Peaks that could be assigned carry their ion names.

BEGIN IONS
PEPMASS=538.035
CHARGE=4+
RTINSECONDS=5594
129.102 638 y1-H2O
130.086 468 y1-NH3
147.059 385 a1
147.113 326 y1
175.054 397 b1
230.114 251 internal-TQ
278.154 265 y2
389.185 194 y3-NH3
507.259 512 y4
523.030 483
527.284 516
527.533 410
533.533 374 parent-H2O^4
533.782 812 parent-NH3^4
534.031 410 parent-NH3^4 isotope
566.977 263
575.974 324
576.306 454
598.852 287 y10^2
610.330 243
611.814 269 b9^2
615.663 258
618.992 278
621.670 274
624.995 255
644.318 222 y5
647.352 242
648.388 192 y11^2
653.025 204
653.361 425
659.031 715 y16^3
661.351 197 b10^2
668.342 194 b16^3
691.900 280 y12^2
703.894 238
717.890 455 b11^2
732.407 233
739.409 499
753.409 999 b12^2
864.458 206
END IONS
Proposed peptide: [+43.0058]-MIRYC[+57.0215]SVIRVIAHTQMK (90%)
Monoisotopic mass: 2148.1118 Da | Intensity explained: 60% | Cleavages seen: 11 of 16 | Source protein: 60S ribosomal protein L3 (LOC113506956, A0A7E5WYP5) | Location: 153-169 | Neutral mass: 2148.111 Da | Residues whose order the peaks leave open: I2-C5, I8-R9, T14-Q15

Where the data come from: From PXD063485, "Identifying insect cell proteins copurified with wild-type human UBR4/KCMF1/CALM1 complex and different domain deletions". Sample: Trichoplusia ni. Sample conditions: strain: High Five cells; material: purified recombinant human UBR4/KCMF1/CALM1 complex with copurified insect proteins; extract: HisTrap affinity and size-exclusion purification. The digestion used trypsin. Instrument used: Orbitrap Exploris 480. Fragmentation used: HCD.